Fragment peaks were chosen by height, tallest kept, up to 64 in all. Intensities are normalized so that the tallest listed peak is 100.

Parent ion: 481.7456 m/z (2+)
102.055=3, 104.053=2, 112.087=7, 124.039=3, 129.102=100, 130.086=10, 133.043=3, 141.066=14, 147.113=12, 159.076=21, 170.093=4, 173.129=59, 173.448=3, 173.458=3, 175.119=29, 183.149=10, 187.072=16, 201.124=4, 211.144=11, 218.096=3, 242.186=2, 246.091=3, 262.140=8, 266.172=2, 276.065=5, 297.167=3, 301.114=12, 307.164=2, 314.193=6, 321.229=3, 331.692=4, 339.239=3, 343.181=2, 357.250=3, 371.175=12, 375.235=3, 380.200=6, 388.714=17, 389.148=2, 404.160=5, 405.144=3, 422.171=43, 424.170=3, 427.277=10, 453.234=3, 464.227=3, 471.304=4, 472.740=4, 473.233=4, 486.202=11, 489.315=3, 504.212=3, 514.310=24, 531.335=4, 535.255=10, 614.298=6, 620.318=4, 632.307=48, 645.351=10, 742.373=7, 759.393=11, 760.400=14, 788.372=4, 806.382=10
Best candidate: GENMSLRR
Estimated probability: 0.99
Could also be: none found
Mods: none; Elemental formula: C37H67N15O13S; Theoretical neutral mass: 961.4763 Da; Cleavages seen: 5 of 7; Order not shown by the fragments: S5-R7
Peaks accounted for:
102.055=3 = immonium E, 104.053=2 = immonium M, 112.087=7 = immonium R-NH3, 124.039=3 = ?, 129.102=100 = ?, 130.086=10 = ?, 133.043=3 = ?, 141.066=14 = ?, 147.113=12 = ?, 159.076=21 = a2, 170.093=4 = ?, 173.129=59 = ?, 173.448=3 = ?, 173.458=3 = ?, 175.119=29 = y1, 183.149=10 = ?, 187.072=16 = b2, 201.124=4 = ?, 211.144=11 = ?, 218.096=3 = ?, 242.186=2 = ?, 246.091=3 = ?, 262.140=8 = ?, 266.172=2 = y4++, 276.065=5 = ?, 297.167=3 = ?, 301.114=12 = b3, 307.164=2 = ?, 314.193=6 = y2-NH3, 321.229=3 = ?, 331.692=4 = y5++, 339.239=3 = ?, 343.181=2 = ?, 357.250=3 = ?, 371.175=12 = ?, 375.235=3 = ?, 380.200=6 = y6-NH3++, 388.714=17 = y6++, 389.148=2 = ?, 404.160=5 = ?, 405.144=3 = ?, 422.171=43 = ?, 424.170=3 = ?, 427.277=10 = y3-NH3, 453.234=3 = y7++, 464.227=3 = ?, 471.304=4 = ?, 472.740=4 = prec-H2O++, 473.233=4 = prec-NH3++, 486.202=11 = ?, 489.315=3 = ?, 504.212=3 = ?, 514.310=24 = y4-NH3, 531.335=4 = y4, 535.255=10 = ?, 614.298=6 = ?, 620.318=4 = ?, 632.307=48 = ?, 645.351=10 = y5-NH3, 742.373=7 = ?, 759.393=11 = y6-NH3, 760.400=14 = ?, 788.372=4 = b7, 806.382=10 = ?

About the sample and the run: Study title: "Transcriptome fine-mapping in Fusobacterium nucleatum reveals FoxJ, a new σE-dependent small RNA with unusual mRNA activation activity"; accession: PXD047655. Taxon: Fusobacterium nucleatum subsp. nucleatum ATCC 23726. Experimental condition: strain: ATCC 23726; material: cells; genome: NZ_CP028109.1. Protease used: trypsin. MS/MS on Orbitrap Fusion, fragmentation by HCD.